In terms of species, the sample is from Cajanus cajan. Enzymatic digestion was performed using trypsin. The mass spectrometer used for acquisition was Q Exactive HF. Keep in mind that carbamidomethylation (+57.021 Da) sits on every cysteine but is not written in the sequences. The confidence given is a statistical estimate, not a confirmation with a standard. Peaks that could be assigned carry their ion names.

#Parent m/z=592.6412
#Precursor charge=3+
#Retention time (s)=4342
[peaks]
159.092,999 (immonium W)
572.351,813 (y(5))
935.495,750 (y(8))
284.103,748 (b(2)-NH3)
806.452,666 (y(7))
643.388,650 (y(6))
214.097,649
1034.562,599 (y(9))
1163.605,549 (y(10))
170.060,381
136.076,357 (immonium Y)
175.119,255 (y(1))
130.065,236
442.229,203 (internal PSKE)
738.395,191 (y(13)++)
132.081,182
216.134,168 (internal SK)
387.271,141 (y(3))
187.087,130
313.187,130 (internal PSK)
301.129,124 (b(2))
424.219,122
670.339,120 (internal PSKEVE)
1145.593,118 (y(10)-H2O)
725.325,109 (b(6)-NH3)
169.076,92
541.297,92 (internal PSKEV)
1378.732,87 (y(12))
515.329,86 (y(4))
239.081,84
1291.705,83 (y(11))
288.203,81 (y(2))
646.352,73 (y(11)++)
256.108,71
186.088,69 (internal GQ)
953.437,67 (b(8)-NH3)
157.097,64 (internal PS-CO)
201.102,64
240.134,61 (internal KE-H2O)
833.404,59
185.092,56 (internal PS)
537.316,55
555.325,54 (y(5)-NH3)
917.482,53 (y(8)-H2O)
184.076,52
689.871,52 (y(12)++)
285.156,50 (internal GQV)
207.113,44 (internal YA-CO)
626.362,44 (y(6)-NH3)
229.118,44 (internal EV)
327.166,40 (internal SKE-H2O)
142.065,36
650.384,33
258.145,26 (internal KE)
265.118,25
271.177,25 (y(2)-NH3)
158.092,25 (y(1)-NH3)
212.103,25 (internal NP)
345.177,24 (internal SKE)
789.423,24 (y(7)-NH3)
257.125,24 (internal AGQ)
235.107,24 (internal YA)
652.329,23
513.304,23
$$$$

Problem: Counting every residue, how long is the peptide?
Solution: 15 residues long.

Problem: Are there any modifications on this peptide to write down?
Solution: No, none to report.

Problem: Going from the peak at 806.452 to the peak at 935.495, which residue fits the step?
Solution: The gap comes to 129.043. The residue that fits is glutamate (E), residue mass 129.043.

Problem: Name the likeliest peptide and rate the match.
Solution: WNPSKEVEYAGQVLR
P(correct): 0.99

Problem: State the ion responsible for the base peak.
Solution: Peak m/z 159.092 -> immonium W: the immonium ion of tryptophan.

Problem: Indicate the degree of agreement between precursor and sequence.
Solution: Expected m/z 592.6407; deviation +0.9 ppm.